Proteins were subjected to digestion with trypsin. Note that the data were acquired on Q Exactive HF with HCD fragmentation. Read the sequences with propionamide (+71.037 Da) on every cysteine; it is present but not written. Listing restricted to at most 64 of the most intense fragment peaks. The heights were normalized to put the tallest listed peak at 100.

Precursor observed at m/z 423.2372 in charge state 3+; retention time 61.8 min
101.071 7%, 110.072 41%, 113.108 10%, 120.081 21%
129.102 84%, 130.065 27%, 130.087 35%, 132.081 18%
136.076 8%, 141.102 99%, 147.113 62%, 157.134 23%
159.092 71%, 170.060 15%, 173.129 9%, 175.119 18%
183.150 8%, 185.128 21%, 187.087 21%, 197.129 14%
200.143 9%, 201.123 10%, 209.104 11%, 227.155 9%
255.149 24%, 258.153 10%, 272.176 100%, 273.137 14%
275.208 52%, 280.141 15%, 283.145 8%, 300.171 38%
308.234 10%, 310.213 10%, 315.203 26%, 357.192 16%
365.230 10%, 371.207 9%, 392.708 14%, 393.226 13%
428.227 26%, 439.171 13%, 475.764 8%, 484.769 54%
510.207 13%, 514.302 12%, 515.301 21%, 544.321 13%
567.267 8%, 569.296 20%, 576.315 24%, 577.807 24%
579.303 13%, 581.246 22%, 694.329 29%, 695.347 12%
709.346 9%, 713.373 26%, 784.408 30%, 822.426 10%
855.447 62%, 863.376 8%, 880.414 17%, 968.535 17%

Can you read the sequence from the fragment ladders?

With a charge of 3+, the precursor at m/z 423.2372 amounts to 1266.690 Da as a neutral molecule.

The y-ion series, read from the C-terminus, with a start of 19.018 (water plus a proton):
y1 147.113: +128.095 = K
y2 275.208: +128.095 = K
y4 576.315: +301.107 = a gap consistent with D + W
y5 713.373: +137.058 = H
y6 784.408: +71.035 = A
y7 855.447: +71.039 = A
y8 968.535: +113.088 = L/I
From the last y ion to the intact peptide (MH+): 299.16 = a gap consistent with L/I + W

Together the steps give {299.16}LAAH{301.107}KK, with each open stretch written as its mass. L stands for leucine or isoleucine, which have the same mass.

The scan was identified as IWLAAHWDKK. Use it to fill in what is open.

IW weighs 299.163, for the gap of 299.16.
WD weighs 301.106, for the gap of 301.107.
Total: 1266.687 Da calculated, 1266.690 Da from the precursor.

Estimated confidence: very high, 99%
What each peak is:
| m/z | ion |
|---|---|
| 272.176 | a_2 |
| 129.102 | y_1-H2O |
| 159.092 | imm(W) |
| 147.113 | y_1 |
| 855.447 | y_7 |
| 484.769 | y_8++ |
| 275.208 | y_2 |
| 110.072 | imm(H) |
| 300.171 | b_2 |
| 130.087 | y_1-NH3 |
| 784.408 | y_6 |
| 713.373 | y_5 |
| 428.227 | y_7++ |
| 577.807 | y_9++ |
| 576.315 | y_4 |
| 157.134 | int. LA-CO |
| 185.128 | int. LA |
| 569.296 | y_9-NH3++ |
| 968.535 | y_8 |
| 357.192 | y_5++ |
| 280.141 | int. AAH |
| 392.708 | y_6++ |
| 393.226 | int. LAAH |
| 510.207 | int. AHWD |
| 439.171 | int. HWD |
| 209.104 | int. AH |
| 371.207 | int. WLA |
| 567.267 | int. HWDK |
| 475.764 | y_8-H2O++ |